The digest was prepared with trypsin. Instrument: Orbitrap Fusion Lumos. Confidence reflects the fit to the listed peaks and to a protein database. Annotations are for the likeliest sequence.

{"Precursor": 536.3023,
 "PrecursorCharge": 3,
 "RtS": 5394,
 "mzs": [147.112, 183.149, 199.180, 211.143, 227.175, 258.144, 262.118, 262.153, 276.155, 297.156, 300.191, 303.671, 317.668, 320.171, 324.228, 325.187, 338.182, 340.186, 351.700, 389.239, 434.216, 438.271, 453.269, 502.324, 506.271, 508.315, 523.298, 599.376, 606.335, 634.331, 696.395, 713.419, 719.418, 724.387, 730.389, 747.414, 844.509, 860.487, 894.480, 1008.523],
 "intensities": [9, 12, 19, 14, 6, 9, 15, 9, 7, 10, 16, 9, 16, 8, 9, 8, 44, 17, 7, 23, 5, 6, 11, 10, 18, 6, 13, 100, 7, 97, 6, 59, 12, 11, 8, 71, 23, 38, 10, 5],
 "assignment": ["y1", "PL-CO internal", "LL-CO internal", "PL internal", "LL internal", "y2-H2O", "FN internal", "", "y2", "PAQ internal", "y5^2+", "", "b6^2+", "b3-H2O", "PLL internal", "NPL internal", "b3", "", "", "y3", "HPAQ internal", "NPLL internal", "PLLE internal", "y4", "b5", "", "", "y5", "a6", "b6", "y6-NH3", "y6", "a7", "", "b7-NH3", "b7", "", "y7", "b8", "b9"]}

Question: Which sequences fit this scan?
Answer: {"SLHPAQIFNPLLEK": "99%"}

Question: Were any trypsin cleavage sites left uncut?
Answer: Missed sites: 0.

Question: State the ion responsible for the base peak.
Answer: For m/z 599.376, the assignment is y5: the last 5 residues (PLLEK), charge 1+.

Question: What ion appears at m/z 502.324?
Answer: At m/z 502.324: y4, corresponding to the last 4 residues (LLEK), charge 1+.

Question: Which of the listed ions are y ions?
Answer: y1, y2, y3, y4, y5, y6 and y7.